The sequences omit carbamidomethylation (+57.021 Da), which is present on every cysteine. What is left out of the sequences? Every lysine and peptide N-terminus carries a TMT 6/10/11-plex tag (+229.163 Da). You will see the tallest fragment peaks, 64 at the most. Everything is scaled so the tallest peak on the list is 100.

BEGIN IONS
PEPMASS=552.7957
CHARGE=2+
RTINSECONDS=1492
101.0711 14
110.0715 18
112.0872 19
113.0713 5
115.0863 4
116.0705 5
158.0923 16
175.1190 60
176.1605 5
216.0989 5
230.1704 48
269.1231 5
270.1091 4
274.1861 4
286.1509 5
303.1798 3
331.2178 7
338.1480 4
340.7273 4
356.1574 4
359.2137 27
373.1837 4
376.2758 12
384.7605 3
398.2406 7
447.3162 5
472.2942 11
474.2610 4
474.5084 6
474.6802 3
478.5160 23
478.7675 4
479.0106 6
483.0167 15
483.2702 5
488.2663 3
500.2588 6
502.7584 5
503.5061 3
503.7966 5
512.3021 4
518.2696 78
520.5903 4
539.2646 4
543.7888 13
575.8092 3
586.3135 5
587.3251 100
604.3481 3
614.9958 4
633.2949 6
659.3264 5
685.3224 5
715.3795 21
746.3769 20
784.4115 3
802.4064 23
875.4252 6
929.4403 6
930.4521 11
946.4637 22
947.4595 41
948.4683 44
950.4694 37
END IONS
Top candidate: ELDQSQR [99%]
Chemical formula: C42[13C]4H78N13[15N]O17; Calculated monoisotopic mass: 1103.5774 Da; Mass error: -0.5 ppm; Intensity explained: 57%; Source protein: Na(+)/H(+) exchange regulatory cofactor NHE-RF3 (Pdzk1, Q9JIL4); Residues: 104-110; Precursor neutral mass: 1103.577 Da; Order not fixed by the main ion series: none
Marked peaks: imm. Q (101.0711) | imm. R-NH3 (112.0872) | y1-NH3 (158.0923) | y1 (175.1190) | int(QS) (216.0989) | intact tag (230.1704) | y2-NH3 (286.1509) | y2 (303.1798) | a1 (331.2178) | b1 (359.2137) | y3-NH3 (373.1837) | b2 (472.2942) | y4-H2O (500.2588) | y4 (518.2696) | prec-H2O++ (543.7888) | b3 (587.3251) | y5 (633.2949) | b4 (715.3795) | y6 (746.3769) | b5-H2O (784.4115) | b5 (802.4064)

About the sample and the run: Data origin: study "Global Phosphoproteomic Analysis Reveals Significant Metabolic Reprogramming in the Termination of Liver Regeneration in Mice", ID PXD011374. The sample comes from Mus musculus. Enzymatic digestion was performed using trypsin. The instrument in this experiment was Q Exactive Plus; ions were fragmented by HCD.